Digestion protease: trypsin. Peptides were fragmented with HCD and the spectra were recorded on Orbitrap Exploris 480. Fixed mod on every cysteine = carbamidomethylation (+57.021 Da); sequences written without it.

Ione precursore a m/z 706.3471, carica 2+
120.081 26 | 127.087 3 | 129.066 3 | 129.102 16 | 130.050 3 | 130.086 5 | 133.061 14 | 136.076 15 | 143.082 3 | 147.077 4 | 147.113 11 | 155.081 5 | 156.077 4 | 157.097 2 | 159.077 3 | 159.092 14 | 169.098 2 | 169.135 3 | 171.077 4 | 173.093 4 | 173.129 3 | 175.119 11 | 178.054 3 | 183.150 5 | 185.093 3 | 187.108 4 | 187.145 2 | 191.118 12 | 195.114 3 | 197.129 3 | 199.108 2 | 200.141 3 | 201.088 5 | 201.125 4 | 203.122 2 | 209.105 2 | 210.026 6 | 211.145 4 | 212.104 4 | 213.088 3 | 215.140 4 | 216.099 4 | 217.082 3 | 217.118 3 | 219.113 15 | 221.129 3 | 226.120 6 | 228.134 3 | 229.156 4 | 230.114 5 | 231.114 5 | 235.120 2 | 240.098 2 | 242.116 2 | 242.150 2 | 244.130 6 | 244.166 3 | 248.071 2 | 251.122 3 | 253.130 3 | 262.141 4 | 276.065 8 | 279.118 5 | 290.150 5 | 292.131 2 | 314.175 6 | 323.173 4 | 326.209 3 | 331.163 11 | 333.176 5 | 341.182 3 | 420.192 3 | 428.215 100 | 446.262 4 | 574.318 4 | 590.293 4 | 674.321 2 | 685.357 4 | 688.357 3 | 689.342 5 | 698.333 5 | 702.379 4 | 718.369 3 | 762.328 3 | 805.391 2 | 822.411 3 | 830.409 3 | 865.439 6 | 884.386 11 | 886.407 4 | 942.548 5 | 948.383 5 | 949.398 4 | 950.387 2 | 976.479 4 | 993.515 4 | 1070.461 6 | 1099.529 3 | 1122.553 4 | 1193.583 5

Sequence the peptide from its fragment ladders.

Since the precursor at m/z 706.3471 has charge 2+, its neutral mass is 1410.680 Da.

y series, C-terminal residue first, counted from water plus a proton (19.018):
y1 147.113: +128.095 = K
y2 262.141: +115.028 = D
y3 333.176: +71.035 = A
y4 446.262: +113.086 = L/I
y5 574.318: +128.056 = Q
y6 702.379: +128.061 = Q
y7 865.439: +163.060 = Y
y8 993.515: +128.076 = Q
y9 1122.553: +129.038 = E
y10 1193.583: +71.030 = A
Gap from the last y ion to MH+: 218.10 = a gap that may be A + F (this step gives no order)

b series read N-terminus first; origin at a proton (1.007):
b2 219.113: +218.106 = a gap that may be A + F (this step gives no order)
b3 290.150: +71.037 = A

What the steps support is {218.106}AEQYQQLADK; they leave the rest open. L stands for leucine or isoleucine, which have the same mass.

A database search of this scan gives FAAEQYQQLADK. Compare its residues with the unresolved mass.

- FA: calculated 218.106, observed 218.106
Whole peptide: calculated 1410.678 Da, measured 1410.680.

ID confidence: confident, 99%
Assignments: 147.113: y1+ | 262.141: y2+ | 333.176: y3+ | 446.262: y4+ | 574.318: y5+ | 702.379: y6+ | 865.439: y7+ | 993.515: y8+ | 1122.553: y9+ | 1193.583: y10+ | 219.113: b2+ | 290.150: b3+ | 129.102: y1-H2O+ | 130.086: y1-NH3+ | 244.130: y2-H2O+ | 685.357: y6-NH3+ | 976.479: y8-NH3+ | 949.398: b8-NH3+ | 191.118: a2+ | 420.192: QYQ internal | 428.215: QLAD internal | 120.081: Imm-F | 136.076: Imm-Y